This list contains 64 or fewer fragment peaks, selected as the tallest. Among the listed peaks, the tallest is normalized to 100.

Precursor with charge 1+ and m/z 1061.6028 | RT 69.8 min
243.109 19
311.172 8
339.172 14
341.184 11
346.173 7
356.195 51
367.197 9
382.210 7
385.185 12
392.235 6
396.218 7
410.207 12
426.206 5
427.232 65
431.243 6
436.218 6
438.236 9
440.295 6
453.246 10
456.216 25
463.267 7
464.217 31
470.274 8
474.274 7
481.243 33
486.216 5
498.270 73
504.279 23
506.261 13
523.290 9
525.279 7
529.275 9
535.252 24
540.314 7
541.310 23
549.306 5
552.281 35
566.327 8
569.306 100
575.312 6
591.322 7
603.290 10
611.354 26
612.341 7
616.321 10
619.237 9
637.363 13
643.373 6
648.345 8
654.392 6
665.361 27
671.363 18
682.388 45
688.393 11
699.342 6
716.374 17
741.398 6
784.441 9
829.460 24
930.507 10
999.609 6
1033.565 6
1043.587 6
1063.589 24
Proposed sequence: NQIAAALFTI - high
Theoretical neutral mass: 1060.5917 Da | Mass error: +3.6 ppm | Matched intensity: 50% | Cleavages seen: 8 of 9 | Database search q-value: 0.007 | Protein: Nck-associated protein 1 (NCKAP1, Q9Y2A7) | Observed mass: 1060.596 Da | Order not shown by the fragments: N1-Q2
Labelled peaks:
243.109: b2
356.195: b3
427.232: b4
498.270: b5
569.306: b6
682.388: b7
829.460: b8
930.507: b9
481.243: b5-NH3
552.281: b6-NH3
665.361: b7-NH3
470.274: a5
541.310: a6
654.392: a7
1043.587: precursor-H2O

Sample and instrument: Organism: Homo sapiens. The sample: material: pancreatic islets; clinical group: non-diabetic donor; treatment: none (untreated); extract: HLA class I-bound peptides (W6/32 immunoprecipitation). A protease was not used on the sample before the peptides were measured. MS instrument: timsTOF SCP.